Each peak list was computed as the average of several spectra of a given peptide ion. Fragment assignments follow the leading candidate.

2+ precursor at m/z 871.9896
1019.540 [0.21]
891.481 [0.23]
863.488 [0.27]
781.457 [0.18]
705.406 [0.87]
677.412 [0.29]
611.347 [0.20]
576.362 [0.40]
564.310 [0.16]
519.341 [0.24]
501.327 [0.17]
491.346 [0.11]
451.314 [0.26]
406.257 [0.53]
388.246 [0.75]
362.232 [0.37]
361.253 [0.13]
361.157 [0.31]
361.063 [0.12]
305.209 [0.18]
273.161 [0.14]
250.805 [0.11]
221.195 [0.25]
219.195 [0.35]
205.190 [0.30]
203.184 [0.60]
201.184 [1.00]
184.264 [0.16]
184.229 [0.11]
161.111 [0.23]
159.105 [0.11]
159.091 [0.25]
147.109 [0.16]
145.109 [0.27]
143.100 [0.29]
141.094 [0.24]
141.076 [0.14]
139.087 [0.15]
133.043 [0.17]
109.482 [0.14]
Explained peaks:
y1	451.314
y2	611.347
y4	781.457
b1	406.257
b2	519.341
b3	576.362
b4	705.406
b5	891.481
b7	1019.540
b2-H2O	501.327
a2	491.346
a4	677.412
a5	863.488
imm. C(cam)	133.043
imm. W	159.091
tag ion	305.209
Rank 1: [iTRAQ8plex]-TLGEWAGLC[Carbamidomethyl]K[iTRAQ8plex] (confidence 99%)
Formula: C64[13C]14H127N19[15N]2O21S; Calculated mass: 1741.9647 Da; Residues the ladder does not order: none

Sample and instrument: Organism: Arabidopsis thaliana. The fragments were produced by HCD.